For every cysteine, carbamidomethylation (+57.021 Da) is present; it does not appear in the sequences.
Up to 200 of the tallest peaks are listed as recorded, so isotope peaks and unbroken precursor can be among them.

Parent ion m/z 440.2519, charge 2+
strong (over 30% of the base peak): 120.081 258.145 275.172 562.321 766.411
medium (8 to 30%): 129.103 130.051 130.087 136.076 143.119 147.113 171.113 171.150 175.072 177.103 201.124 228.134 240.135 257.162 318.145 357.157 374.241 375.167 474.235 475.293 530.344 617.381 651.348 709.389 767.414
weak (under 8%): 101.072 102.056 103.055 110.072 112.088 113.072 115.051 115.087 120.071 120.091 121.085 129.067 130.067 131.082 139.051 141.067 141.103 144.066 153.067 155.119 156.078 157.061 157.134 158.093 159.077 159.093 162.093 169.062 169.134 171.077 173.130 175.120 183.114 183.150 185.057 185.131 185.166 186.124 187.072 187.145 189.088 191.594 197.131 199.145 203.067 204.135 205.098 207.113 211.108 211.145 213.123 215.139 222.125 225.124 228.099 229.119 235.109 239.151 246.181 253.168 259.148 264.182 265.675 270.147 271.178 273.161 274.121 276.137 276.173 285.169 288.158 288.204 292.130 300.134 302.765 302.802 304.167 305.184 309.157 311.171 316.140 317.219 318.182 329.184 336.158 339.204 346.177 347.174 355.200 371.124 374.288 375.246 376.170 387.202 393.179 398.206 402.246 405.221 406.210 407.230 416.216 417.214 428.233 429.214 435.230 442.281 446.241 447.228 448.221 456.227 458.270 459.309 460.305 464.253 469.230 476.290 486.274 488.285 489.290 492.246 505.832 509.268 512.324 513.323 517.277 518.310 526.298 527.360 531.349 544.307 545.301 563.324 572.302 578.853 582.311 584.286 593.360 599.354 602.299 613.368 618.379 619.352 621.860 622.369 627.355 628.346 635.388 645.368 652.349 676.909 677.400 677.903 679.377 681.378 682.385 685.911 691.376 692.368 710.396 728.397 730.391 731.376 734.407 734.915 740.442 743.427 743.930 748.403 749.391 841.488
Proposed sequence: IGFSTVQK
Probability correct: 99%
Modified residues: none
Error: +3.5 ppm
Cleavages seen: 7 of 7
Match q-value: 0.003
Observed mass: 878.489 Da
Interpreted peaks: 147.113 = y1, 275.172 = y2, 374.241 = y3, 475.293 = y4, 562.321 = y5, 709.389 = y6, 355.200 = y6^2+, 766.411 = y7, 171.113 = b2, 318.182 = b3, 129.103 = y1-H2O, 130.087 = y1-NH3, 257.162 = y2-H2O, 258.145 = y2-NH3, 544.307 = y5-H2O, 691.376 = y6-H2O, 692.368 = y6-NH3, 748.403 = y7-H2O, 749.391 = y7-NH3, 387.202 = b4-H2O, 143.119 = a2, 171.077 = int(ST-H2O), 173.130 = int(TV-CO), 177.103 = int(GF-CO), 183.114 = int(TV-H2O), 189.088 = int(ST), 201.124 = int(TV), 205.098 = int(GF), 207.113 = int(FS-CO), 228.134 = int(VQ), 235.109 = int(FS), 270.147 = int(STV-H2O), 274.121 = int(GFS-H2O), 288.158 = int(STV), 292.130 = int(GFS), 311.171 = int(TVQ-H2O), 318.145 = int(FST-H2O), 329.184 = int(TVQ), 336.158 = int(FST), 393.179 = int(GFST), 416.216 = int(STVQ), 101.072 = imm Q, 120.081 = imm F, 121.085 = imm F isotope, 259.148 = y2-NH3 isotope, 276.173 = y2 isotope, 375.246 = y3 isotope, 563.324 = y5 isotope, 710.396 = y6 isotope, 767.414 = y7 isotope

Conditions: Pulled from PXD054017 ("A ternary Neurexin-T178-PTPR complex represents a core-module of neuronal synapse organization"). Species in the dataset: Mus musculus and Rattus norvegicus. Cleavage enzyme: trypsin. The method of fragmentation was HCD.